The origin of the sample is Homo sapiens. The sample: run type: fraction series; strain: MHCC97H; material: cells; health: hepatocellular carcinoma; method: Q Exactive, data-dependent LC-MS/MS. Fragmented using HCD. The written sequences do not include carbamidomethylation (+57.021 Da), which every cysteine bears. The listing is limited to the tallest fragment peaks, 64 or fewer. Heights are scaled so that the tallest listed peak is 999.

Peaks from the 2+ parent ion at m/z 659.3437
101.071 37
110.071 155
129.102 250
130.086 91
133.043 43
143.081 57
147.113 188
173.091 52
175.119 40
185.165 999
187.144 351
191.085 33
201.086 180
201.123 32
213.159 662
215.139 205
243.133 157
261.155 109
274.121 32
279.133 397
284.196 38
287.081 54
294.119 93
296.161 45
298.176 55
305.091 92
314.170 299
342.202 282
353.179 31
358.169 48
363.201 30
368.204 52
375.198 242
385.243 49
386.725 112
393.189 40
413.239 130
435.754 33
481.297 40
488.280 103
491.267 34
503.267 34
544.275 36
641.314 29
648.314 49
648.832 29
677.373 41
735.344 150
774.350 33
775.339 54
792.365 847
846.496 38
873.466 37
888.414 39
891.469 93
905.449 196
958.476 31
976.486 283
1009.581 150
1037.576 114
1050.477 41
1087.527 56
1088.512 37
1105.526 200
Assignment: VLEALGSCLNNK
Confidence in the match: 99%
Could also be: none found
Mods: only the fixed ones | Calculated mass: 1316.6758 Da | Matched intensity: 73% | Source protein: Serine hydroxymethyltransferase, cytosolic (SHMT1, P34896) | Neutral mass: 1316.673 Da | Stretches of unproven order: V1-L2
Peak identities: 129.10 [y1-H2O]; 130.09 [y1-NH3]; 133.04 [C(cam) immonium]; 147.11 [y1]; 173.09 [internal EA-CO]; 185.17 [a2]; 201.09 [internal EA]; 213.16 [b2]; 215.14 [internal LE-CO]; 243.13 [internal LE]; 261.16 [y2]; 274.12 [internal CL]; 287.08 [internal GSC-H2O]; 296.16 [internal LEA-H2O]; 305.09 [internal GSC]; 314.17 [internal LEA]; 342.20 [b3]; 358.17 [y3-NH3]; 375.20 [y3]; 385.24 [a4]; 413.24 [b4]; 488.28 [y4]; 648.31 [y5]; 735.34 [y6]; 774.35 [y7-H2O]; 775.34 [y7-NH3]; 792.37 [y7]; 888.41 [y8-NH3]; 905.45 [y8]; 958.48 [y9-H2O]; 976.49 [y9]; 1087.53 [y10-H2O]; 1088.51 [y10-NH3]; 1105.53 [y10]